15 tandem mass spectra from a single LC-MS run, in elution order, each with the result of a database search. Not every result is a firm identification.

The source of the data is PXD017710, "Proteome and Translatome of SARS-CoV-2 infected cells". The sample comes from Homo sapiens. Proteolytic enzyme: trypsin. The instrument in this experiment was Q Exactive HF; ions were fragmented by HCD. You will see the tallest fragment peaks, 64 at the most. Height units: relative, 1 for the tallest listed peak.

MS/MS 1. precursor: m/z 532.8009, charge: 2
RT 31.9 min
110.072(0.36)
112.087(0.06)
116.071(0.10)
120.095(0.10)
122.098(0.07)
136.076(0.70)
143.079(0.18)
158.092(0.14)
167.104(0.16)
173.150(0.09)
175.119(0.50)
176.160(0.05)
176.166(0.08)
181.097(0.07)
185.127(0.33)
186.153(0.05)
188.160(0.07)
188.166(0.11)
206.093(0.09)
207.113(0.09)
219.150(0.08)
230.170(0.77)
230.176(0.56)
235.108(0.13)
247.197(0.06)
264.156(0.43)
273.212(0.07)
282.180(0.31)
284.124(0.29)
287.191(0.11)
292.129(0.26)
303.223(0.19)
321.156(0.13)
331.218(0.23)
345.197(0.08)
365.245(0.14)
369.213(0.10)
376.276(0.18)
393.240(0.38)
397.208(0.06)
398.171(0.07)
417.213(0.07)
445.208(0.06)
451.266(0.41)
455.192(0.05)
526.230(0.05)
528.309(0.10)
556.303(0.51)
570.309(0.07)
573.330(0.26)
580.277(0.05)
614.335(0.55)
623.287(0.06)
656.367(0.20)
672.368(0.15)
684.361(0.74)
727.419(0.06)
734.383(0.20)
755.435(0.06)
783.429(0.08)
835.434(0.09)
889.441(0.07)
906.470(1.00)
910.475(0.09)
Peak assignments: nothing assigned
Best candidate: unidentified

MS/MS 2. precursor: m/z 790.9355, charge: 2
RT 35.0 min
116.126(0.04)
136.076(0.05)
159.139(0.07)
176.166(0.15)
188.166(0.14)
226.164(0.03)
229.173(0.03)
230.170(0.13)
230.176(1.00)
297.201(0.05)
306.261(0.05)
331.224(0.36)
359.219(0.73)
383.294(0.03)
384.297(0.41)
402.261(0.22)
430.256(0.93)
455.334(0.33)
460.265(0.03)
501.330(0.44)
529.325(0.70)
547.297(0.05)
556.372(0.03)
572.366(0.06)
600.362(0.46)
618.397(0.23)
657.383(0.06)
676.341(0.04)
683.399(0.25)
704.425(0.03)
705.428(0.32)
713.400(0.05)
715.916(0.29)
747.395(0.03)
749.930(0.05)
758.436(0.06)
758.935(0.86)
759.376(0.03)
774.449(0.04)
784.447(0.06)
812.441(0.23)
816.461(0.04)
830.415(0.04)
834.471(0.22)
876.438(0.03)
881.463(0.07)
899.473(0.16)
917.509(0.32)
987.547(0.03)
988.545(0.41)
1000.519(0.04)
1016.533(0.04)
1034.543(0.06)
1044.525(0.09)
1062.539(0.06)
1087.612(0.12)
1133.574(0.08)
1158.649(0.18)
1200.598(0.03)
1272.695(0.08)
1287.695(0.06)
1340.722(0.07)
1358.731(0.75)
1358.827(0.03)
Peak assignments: nothing assigned
Best candidate: no reliable match

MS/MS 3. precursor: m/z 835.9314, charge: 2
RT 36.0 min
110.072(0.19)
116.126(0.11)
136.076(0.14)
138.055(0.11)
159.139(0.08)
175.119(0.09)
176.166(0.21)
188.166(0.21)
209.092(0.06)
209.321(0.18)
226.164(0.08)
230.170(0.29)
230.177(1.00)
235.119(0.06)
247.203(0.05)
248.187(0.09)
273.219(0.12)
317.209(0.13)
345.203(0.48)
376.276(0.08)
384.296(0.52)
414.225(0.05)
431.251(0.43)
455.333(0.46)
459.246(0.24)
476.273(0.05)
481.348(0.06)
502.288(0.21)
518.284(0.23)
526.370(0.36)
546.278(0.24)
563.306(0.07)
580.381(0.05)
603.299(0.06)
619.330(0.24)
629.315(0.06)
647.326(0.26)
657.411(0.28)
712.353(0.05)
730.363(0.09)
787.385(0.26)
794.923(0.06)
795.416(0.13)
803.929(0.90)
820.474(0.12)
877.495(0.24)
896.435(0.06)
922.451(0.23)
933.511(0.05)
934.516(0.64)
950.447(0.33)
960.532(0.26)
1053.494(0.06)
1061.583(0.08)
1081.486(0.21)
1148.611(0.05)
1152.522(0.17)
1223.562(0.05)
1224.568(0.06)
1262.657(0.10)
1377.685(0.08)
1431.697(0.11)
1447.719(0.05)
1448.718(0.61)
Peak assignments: nothing assigned
Best candidate: no reliable match

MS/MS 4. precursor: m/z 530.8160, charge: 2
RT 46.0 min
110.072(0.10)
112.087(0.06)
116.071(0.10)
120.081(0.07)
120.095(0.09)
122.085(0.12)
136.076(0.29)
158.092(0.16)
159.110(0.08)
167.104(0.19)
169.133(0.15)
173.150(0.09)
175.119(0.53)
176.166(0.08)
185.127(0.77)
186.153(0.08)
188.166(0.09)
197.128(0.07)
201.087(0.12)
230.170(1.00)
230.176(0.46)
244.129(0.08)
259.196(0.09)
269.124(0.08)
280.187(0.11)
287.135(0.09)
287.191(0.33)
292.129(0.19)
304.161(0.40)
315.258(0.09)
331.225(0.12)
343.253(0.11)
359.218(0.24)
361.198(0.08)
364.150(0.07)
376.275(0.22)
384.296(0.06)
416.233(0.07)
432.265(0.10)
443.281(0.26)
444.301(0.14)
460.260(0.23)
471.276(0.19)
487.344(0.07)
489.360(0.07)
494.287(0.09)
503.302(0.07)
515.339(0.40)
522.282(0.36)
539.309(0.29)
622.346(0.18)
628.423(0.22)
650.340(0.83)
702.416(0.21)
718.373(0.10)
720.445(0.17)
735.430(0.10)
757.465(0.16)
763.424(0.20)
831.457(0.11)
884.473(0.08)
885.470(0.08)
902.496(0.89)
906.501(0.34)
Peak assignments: y1 at 175.119, y2 at 304.161, y6 at 718.373, b1 at 343.253, b2 at 444.301, b3 at 515.339, b4 at 628.423, b5 at 757.465, y1-NH3 at 158.092, y2-NH3 at 287.135, a1 at 315.258, a3 at 487.344, Imm-R-NH3 at 112.087, intact tag at 230.170
Best candidate: [+229.1629]-LTALEER
Certainty: 0.45
Also possible: [+229.1629]-ITALEER [0.45]; another sequence or form [0.10]

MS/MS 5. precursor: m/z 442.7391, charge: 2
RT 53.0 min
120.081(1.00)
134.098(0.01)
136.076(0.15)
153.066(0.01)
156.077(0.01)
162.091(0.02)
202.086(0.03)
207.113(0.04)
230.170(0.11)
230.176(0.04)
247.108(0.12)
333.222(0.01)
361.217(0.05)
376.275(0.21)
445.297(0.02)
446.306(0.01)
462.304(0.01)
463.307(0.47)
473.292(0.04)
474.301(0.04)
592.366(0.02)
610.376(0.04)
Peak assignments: nothing assigned
Best candidate: none found

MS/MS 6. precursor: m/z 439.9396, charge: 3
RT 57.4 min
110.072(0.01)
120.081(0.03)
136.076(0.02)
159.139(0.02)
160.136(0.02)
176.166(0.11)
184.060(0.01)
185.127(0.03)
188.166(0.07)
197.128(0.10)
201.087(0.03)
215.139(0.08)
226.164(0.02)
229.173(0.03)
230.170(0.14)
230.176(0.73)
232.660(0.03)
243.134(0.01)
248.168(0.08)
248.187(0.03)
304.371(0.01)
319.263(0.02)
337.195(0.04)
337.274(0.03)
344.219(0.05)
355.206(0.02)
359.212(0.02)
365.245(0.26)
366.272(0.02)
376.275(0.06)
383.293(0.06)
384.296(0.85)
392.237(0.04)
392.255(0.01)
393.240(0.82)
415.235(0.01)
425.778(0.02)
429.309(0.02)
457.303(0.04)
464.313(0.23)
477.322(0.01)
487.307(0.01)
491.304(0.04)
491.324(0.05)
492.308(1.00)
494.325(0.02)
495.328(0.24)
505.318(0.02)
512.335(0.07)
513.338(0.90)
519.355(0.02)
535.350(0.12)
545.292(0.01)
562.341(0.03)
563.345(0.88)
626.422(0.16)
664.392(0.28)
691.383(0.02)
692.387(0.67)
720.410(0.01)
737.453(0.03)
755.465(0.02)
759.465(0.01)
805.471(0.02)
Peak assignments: nothing assigned
Best candidate: unidentified

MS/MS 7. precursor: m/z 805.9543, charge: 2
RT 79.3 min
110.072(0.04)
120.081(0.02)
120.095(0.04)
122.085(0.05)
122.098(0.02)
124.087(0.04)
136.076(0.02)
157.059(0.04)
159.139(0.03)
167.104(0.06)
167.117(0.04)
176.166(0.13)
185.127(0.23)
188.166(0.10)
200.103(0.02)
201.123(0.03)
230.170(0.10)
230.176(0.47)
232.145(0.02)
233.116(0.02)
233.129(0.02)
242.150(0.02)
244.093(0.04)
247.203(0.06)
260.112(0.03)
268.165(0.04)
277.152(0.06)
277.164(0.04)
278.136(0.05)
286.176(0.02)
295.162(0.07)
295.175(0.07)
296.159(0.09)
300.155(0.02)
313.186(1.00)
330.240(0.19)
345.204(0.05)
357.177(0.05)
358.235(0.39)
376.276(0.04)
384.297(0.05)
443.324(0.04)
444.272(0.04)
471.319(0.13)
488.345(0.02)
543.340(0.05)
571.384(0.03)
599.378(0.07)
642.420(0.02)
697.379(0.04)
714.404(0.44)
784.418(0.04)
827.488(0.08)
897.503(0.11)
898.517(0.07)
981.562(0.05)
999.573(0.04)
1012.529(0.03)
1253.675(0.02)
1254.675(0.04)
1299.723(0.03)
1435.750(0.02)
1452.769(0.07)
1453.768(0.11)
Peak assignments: nothing assigned
Best candidate: not identified

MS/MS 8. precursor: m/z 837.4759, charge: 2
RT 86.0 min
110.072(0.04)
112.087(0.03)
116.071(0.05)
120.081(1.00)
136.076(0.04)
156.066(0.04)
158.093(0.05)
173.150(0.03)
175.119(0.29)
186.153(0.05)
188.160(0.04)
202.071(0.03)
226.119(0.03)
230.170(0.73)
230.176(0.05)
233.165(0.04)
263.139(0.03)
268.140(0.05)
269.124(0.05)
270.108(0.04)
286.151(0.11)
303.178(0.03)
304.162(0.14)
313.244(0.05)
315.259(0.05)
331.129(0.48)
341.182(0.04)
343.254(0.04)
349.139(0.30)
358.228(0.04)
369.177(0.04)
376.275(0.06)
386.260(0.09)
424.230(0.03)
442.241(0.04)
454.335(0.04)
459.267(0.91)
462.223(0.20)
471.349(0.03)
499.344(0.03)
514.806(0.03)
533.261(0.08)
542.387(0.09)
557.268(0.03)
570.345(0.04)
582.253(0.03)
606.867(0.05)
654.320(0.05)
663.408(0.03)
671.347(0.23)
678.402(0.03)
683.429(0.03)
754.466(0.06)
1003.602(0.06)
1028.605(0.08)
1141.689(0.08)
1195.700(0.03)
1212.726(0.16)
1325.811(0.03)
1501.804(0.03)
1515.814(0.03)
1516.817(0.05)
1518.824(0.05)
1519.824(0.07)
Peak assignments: nothing assigned
Best candidate: unassigned

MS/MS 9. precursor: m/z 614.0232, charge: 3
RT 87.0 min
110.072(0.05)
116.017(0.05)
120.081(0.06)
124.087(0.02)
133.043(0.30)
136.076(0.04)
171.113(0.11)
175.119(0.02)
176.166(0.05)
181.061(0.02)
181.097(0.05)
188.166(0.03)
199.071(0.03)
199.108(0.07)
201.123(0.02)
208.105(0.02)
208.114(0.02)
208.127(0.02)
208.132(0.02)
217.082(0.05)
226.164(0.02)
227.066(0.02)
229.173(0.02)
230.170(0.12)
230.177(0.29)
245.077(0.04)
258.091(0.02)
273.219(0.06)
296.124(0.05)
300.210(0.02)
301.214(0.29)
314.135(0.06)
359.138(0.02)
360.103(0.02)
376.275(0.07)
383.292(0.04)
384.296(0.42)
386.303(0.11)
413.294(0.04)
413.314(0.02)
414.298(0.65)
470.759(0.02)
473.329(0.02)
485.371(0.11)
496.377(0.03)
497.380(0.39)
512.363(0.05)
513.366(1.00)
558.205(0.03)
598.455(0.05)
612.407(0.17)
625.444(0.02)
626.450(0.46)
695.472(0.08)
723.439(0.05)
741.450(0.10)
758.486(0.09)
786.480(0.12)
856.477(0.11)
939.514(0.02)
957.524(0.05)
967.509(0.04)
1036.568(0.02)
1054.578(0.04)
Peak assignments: nothing assigned
Best candidate: unassigned

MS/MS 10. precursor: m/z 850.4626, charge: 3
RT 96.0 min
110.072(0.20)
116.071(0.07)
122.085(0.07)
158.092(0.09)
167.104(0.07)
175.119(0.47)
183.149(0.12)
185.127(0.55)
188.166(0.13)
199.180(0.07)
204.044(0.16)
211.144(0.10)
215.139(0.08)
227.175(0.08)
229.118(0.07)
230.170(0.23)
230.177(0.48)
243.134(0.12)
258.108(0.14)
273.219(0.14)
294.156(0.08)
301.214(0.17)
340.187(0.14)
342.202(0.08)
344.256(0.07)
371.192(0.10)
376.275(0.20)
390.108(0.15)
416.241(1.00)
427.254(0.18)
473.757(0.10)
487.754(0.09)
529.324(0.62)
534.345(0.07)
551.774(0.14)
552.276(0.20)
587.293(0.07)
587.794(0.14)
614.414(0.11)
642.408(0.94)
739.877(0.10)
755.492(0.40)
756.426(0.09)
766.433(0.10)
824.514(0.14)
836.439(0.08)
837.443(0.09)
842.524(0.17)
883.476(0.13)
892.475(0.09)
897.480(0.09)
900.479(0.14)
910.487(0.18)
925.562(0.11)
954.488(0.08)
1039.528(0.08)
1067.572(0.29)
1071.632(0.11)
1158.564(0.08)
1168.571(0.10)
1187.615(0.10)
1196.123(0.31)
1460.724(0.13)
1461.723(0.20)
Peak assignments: nothing assigned
Best candidate: no confident match

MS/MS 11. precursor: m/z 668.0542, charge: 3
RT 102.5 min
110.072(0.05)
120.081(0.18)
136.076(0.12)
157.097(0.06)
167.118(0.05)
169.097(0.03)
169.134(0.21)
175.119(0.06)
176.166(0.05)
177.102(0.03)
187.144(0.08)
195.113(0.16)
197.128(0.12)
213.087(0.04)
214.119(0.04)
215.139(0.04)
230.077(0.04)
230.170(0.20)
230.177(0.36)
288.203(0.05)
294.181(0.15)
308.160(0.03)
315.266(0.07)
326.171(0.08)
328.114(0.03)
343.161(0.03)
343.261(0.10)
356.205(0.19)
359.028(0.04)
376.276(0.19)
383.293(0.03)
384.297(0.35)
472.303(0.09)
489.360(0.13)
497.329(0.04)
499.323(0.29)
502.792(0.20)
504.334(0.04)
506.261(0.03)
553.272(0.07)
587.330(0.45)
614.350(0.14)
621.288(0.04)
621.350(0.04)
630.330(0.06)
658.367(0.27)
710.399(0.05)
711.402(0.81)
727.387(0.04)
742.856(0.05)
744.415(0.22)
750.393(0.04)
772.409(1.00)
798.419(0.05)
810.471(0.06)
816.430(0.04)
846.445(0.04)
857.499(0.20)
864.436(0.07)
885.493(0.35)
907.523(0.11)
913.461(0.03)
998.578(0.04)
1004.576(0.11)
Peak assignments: nothing assigned
Best candidate: unknown

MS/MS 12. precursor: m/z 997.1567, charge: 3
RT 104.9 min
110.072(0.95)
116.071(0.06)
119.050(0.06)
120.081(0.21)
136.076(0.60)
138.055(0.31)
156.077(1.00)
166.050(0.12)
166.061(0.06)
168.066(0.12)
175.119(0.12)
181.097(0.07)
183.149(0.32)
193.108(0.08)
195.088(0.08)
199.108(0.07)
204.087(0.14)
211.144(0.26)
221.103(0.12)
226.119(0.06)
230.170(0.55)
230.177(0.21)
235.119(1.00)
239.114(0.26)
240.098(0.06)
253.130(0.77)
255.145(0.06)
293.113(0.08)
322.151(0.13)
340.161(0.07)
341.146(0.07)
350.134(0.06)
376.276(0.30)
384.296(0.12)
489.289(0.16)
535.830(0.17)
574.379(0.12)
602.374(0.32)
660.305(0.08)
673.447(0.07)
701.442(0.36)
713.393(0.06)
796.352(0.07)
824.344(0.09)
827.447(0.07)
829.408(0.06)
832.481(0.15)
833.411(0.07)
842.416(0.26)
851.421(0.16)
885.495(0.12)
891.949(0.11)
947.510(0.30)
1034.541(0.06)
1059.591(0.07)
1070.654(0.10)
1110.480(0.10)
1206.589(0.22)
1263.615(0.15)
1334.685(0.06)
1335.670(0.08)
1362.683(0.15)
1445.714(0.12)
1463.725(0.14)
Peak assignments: nothing assigned
Best candidate: unassigned

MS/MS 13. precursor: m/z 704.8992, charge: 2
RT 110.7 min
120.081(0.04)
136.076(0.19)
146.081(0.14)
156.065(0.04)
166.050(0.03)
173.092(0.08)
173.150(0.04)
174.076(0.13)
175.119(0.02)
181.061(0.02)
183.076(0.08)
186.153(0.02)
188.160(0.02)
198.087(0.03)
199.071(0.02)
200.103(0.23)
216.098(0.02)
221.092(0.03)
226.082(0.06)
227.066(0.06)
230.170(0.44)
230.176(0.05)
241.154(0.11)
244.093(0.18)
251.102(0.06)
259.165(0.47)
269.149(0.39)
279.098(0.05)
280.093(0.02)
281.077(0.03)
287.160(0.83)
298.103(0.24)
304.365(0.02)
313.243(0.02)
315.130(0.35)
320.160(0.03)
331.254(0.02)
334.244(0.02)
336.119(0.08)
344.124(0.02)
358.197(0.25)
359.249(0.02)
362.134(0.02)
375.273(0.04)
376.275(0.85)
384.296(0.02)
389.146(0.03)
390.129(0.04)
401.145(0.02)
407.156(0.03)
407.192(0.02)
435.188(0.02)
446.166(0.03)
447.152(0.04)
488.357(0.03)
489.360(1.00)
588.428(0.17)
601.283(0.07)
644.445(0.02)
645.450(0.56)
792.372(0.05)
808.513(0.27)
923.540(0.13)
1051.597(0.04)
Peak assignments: nothing assigned
Best candidate: no confident match

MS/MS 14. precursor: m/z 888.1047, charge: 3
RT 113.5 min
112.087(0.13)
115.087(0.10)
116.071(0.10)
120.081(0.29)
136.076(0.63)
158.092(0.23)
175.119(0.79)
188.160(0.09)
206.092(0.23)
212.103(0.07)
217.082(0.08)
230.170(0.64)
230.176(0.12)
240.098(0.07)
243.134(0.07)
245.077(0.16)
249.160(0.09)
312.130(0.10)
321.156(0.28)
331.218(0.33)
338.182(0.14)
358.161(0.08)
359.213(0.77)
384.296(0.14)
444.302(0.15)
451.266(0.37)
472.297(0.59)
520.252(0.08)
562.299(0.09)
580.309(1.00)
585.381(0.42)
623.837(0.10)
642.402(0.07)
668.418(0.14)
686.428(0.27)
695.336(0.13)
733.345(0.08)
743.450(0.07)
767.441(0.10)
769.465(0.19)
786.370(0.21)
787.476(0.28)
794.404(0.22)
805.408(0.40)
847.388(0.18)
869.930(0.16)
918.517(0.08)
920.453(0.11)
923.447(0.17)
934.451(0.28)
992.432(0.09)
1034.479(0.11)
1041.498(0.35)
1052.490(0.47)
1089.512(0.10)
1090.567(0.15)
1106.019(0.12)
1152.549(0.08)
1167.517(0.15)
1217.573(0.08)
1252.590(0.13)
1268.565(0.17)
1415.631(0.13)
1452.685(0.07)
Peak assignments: nothing assigned
Best candidate: unidentified

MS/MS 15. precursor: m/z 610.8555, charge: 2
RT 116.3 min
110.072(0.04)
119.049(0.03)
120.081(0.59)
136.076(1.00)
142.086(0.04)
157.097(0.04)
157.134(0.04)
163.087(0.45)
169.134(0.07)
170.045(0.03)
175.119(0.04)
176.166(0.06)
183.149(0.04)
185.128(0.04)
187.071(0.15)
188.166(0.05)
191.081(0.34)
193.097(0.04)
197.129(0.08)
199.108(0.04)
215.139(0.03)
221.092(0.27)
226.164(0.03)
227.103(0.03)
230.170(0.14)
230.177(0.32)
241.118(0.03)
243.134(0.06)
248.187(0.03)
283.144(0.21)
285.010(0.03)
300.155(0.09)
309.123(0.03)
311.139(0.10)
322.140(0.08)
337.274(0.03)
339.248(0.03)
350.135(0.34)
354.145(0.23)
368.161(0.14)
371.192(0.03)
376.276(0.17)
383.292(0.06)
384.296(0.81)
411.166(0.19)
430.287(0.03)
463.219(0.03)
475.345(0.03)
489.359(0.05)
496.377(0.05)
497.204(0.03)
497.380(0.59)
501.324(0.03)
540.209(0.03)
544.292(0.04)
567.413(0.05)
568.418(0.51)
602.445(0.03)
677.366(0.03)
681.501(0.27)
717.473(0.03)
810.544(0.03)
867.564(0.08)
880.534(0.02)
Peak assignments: nothing assigned
Best candidate: no confident match